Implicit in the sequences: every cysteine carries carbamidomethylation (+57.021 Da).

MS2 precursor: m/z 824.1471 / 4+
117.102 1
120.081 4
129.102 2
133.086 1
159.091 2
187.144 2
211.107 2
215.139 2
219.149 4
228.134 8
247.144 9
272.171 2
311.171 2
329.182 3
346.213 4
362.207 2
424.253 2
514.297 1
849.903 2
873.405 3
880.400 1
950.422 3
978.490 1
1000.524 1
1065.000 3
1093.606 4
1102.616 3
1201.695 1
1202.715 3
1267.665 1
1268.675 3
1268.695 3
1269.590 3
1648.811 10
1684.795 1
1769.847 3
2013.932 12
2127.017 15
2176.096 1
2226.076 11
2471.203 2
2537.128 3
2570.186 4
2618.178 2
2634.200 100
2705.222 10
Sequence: VQTIFAPPNTSDMEAVWKEAKPDELM(ox)DSK
Probability correct: 55%
Observed mass: 3292.559 Da
Interpreted peaks:
117.102 1 n/a
120.081 4 Imm-F
129.102 2 y1-18
133.086 1 n/a
159.091 2 Imm-W
187.144 2 internal TI-28
211.107 2 b2-17
215.139 2 internal TI
219.149 4 n/a
228.134 8 b2
247.144 9 n/a
272.171 2 n/a
311.171 2 b3-18
329.182 3 b3
346.213 4 n/a
362.207 2 internal TIF
424.253 2 b4-18
514.297 1 n/a
849.903 2 n/a
873.405 3 n/a
880.400 1 n/a
950.422 3 y8
978.490 1 n/a
1000.524 1 n/a
1065.000 3 n/a
1093.606 4 n/a
1102.616 3 n/a
1201.695 1 n/a
1202.715 3 n/a
1267.665 1 n/a
1268.675 3 n/a
1268.695 3 n/a
1269.590 3 n/a
1648.811 10 n/a
1684.795 1 b16-17
1769.847 3 n/a
2013.932 12 n/a
2127.017 15 b19-18
2176.096 1 n/a
2226.076 11 n/a
2471.203 2 n/a
2537.128 3 y22
2570.186 4 n/a
2618.178 2 n/a
2634.200 100 y23
2705.222 10 y24

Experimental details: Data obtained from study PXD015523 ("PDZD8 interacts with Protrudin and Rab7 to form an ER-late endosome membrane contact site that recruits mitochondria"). Sample from Homo sapiens. Sample details: strain: HCT116; material: cells; treatment: DSP crosslinking; extract: immunoprecipitation, on-bead tryptic digest. Digested with trypsin. The instrument in this experiment was Q Exactive Plus. Note that fragments of known charge are reported as if singly charged.